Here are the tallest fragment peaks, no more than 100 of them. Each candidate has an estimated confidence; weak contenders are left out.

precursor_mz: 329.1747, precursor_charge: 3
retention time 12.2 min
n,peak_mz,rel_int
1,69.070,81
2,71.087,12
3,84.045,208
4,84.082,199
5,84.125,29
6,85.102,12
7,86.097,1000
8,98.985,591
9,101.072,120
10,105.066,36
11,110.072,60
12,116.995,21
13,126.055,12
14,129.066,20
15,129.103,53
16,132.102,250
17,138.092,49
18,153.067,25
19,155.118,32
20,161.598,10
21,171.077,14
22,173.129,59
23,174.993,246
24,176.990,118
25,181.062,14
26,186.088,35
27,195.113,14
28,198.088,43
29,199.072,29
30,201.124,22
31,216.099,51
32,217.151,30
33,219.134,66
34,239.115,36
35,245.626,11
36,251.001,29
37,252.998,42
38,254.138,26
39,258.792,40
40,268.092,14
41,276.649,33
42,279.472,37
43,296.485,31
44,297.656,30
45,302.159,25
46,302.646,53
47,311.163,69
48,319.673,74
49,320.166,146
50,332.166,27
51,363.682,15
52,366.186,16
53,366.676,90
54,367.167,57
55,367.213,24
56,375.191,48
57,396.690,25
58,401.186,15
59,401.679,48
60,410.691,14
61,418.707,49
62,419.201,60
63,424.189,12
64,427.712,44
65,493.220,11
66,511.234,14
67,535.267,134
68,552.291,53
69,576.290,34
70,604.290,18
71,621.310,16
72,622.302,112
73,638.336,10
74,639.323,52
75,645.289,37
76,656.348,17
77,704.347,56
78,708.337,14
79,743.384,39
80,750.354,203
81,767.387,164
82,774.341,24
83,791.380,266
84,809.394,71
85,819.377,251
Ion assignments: {"132.102": "y1 +I", "219.134": "y2 +S", "367.213": "b3 +KTH", "552.291": "b5 +GQ", "276.649": "b5^2+", "639.323": "b6 +S", "320.166": "b6^2+", "767.387": "b7 +Q", "427.712": "b8^2+ +S", "201.124": "y2-H2O", "535.267": "b5-NH3", "621.310": "b6-H2O", "622.302": "b6-NH3", "311.163": "b6-H2O^2+", "750.354": "b7-NH3", "375.191": "b7-H2O^2+", "418.707": "b8-H2O^2+", "419.201": "b8-NH3^2+", "186.088": "GQ internal", "198.088": "QS-H2O internal", "216.099": "QS internal", "239.115": "TH internal", "84.045": "immonium Q-NH3", "84.082": "immonium K-NH3", "86.097": "immonium L/I", "101.072": "immonium Q", "110.072": "immonium H"}
Possible peptides:
* KTHGQSQSI (99%)
Modifications: none; Elemental formula: C40H68N14O15; Monoisotopic mass: 984.4989 Da; Intensity explained: 52%; Cleavages seen: 5 of 8; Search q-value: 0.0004; Protein's organism: Homo sapiens; Neutral mass: 984.502 Da

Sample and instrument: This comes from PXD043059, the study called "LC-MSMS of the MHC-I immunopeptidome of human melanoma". Organism: Homo sapiens. Experimental condition: extract: MHC class I immunoprecipitated peptides. Data were acquired on peptides that had not been treated with a protease. What were the spectra measured on? orbitrap.